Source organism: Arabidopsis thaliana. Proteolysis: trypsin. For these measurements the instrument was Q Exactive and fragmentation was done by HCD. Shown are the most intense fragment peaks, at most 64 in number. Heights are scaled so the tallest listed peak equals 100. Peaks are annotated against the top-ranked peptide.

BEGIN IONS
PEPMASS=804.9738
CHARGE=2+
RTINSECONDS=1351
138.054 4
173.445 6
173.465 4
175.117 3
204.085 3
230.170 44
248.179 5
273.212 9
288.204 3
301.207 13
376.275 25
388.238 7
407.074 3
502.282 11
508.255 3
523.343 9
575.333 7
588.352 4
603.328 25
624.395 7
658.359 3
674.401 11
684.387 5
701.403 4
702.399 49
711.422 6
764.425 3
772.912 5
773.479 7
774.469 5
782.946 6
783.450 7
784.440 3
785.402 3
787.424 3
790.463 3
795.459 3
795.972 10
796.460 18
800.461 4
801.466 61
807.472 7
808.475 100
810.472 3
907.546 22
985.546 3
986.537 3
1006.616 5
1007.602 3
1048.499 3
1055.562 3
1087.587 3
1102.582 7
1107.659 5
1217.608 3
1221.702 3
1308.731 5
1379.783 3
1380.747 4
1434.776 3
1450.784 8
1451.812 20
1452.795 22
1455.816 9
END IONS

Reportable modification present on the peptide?
Yep: a TMT 6/10/11-plex tag on the N-terminus and a TMT 6/10/11-plex tag on K11.

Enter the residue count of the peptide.
It contains 11 residues.

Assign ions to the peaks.
376.275 [y1 +K[TMT6plex]], 523.343 [y2 +F], 624.395 [y3 +T], 711.422 [y4 +S], 808.475 [y5 +P], 907.546 [y6 +V], 1006.616 [y7 +V], 1107.659 [y8 +T], 1221.702 [y9 +N], 1308.731 [y10 +S], 301.207 [b1 +[TMT6plex]-A], 388.238 [b2 +S], 502.282 [b3 +N], 603.328 [b4 +T], 702.399 [b5 +V], 801.466 [b6 +V], 985.546 [b8 +PS], 790.463 [y5-H2O], 684.387 [b5-H2O], 783.450 [b6-H2O], 784.440 [b6-NH3], 273.212 [a1], 575.333 [a4], 674.401 [a5], 795.972 [prec-H2O++], 796.460 [prec-NH3++], 230.170 [intact tag]

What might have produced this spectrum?
[TMT6plex]-ASNTVVPSTFK[TMT6plex] (prob. 99%)

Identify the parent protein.
Probable ADP-ribosylation factor GTPase-activating protein AGD8 (AGD8, Q8H100), residues 178 to 188 (other genes whose proteins hold it: 1).

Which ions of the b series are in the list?
b1, b2, b3, b4, b5, b6 and b8.